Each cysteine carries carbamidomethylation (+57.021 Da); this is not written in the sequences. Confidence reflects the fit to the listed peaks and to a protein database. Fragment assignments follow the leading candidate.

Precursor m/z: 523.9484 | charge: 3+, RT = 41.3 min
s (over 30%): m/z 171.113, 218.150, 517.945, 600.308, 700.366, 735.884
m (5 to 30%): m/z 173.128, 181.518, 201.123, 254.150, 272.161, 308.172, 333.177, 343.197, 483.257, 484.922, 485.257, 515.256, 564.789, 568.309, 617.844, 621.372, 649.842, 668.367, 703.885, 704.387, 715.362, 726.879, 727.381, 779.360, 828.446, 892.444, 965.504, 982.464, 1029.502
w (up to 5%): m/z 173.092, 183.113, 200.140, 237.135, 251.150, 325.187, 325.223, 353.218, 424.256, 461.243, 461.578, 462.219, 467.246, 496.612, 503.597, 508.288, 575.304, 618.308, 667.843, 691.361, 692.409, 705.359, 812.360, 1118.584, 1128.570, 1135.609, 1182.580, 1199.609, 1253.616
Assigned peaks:
700.366 y13++
735.884 y14++
517.945 parent-H2O+++
600.308 y11++
218.150 y2+
171.113 b2+
649.842 y12++
779.360 y7+
272.161 b3+
1029.502 y9+
515.256 y9++
892.444 y8+
201.123 y2-NH3+
727.381 y14-H2O++ iso1
715.362 y7-CH4SO+
726.879 y14-H2O++
254.150 b3-H2O+
668.367 y13-CH4SO++
564.789 y10++
965.504 y9-CH4SO+
828.446 y8-CH4SO+
308.172 int AVH
483.257 y9-CH4SO++
568.309 y11-CH4SO++
704.387 y14-CH4SO++ iso1
703.885 y14-CH4SO++
333.177 y3+
617.844 y12-CH4SO++
343.197 int ATVA
575.304 y5+
667.843 b13-H2O++
353.218 b4-H2O+
1182.580 y11-NH3+
1128.570 y10+
424.256 b5-H2O+
462.219 y4+
251.150 int HL
467.246 y13+++
1199.609 y11+
200.140 y2-H2O+
1135.609 y11-CH4SO+
237.135 int VH
691.361 y13-H2O++
173.092 int AT
Peptide: VATVAVHLGM[Oxidation]IEDAK, confident, 99%
Theoretical neutral mass: 1568.8232 Da
Intensity explained: 86%
Cleavages seen: 12 of 14
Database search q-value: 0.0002
Residues the ladder does not order: G9-M10, A14-K15

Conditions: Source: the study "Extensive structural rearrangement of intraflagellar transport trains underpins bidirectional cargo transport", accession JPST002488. Source species: Chlamydomonas reinhardtii. Deciliated cilia cross-linked in situ with 1 mM DSSO, acetone precipitated, reduced, alkylated, digested with trypsin/LysC, C18 desalted, fractionated by Superdex 30 size exclusion chromatography; Orbitrap Eclipse LC-MS with FAIMS at several compensation voltages. Conditions of this sample: strain: CC-4422 (dhc1b-3, mt+); genotype: dhc1b-3 temperature-sensitive dynein-2 heavy chain mutant; material: cilia; treatment: 34 °C for 10 hours, in situ DSSO cross-linking; medium: Tris-acetate-phosphate (TAP); extract: DSSO cross-linked peptides, size exclusion chromatography fraction; fraction: SEC C4. Enzyme used for proteolysis: trypsin. Instrument used: Orbitrap Eclipse.